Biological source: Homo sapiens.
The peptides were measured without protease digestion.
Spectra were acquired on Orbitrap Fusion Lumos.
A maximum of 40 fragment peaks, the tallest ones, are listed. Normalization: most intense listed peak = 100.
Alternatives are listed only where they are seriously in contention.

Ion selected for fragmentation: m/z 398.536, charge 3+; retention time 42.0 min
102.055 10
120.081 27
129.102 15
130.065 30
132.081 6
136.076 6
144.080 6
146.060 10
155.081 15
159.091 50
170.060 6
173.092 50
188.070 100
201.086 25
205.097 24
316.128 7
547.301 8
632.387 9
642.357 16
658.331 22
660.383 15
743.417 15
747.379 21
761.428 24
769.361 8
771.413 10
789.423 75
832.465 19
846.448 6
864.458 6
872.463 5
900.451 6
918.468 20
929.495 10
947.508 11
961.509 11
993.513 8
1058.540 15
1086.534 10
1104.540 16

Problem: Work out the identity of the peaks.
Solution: 205.10 y1; 846.45 y6; 993.51 y7; 201.09 b2; 747.38 b6; 316.13 y2-H2O; 1104.54 y8-H2O; 173.09 a2; 547.30 internal-FKRD; 102.06 imm(E); 120.08 imm(F); 159.09 imm(W)

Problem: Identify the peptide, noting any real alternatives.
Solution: AEFKRDLEW
Probability: 0.99

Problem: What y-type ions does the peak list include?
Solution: y1, y6 and y7.

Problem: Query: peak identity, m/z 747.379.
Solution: The peak at m/z 747.379 comes from b6, that is, the first 6 residues (AEFKRD), charge 1+.

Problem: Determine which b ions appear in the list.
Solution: b2 and b6.

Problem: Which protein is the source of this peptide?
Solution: Probable rRNA-processing protein EBP2 (EBNA1BP2, Q99848), residues 58 to 66.